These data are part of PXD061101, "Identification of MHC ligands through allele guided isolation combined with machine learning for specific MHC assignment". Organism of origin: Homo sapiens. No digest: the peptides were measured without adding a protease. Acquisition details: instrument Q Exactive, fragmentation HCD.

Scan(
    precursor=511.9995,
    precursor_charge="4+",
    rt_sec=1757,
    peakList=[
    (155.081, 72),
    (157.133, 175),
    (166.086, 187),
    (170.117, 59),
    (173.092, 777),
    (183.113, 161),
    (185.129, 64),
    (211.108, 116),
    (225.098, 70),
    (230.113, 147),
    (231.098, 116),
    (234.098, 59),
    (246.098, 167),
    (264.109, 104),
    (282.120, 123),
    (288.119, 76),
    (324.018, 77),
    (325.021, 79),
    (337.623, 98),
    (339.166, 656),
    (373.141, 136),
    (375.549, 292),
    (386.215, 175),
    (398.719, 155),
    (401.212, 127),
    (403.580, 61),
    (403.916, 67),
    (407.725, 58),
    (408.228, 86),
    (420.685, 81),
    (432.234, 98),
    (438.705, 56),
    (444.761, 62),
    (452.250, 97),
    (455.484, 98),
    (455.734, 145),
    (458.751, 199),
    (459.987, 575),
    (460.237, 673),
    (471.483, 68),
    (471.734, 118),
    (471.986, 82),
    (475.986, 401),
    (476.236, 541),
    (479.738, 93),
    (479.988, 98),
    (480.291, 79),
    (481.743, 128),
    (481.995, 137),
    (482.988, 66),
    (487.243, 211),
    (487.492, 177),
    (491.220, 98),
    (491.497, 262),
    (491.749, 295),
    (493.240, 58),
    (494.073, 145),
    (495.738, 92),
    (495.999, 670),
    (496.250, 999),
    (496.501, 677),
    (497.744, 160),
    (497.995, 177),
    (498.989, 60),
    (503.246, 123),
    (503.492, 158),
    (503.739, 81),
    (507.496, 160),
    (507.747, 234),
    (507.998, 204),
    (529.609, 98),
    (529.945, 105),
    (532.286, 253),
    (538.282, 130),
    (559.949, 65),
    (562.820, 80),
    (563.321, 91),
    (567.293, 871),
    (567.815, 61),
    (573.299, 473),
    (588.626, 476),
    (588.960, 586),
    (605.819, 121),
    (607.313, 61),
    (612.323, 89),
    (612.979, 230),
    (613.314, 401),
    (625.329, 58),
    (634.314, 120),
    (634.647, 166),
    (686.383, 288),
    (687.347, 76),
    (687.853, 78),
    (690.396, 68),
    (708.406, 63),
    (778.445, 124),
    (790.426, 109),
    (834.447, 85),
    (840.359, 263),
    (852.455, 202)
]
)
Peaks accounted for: b3-18 at 264.11, b3 at 282.12, y4 at 386.22, y8^2+ at 408.23, y9^2+ at 458.75, y16^4+ at 475.99, y16^4+ 13C at 476.24, prec-64^4+ at 496.00, prec-64^4+ 13C at 496.25, prec-64^4+ 13C2 at 496.50, y17^4+ at 497.74, y17^4+ 13C at 498.00, prec-18^4+ at 507.50, prec-17^4+ at 507.75, prec-17^4+ 13C at 508.00, y10^2+ at 532.29, y15^3+ at 588.63, y15^3+ 13C at 588.96, y11^2+ at 605.82, y6-17 at 612.32, y16^3+ at 634.31, y16^3+ 13C at 634.65, y12^2+ at 687.35, y12^2+ 13C at 687.85
First choice: GSHSM(+15.99)RYFFTSVSRPGRG (90%)
Calculated mass: 2043.9697 Da
Neutral mass: 2043.969 Da
Order taken from the database: S4-R6, S11-R14, P15-G18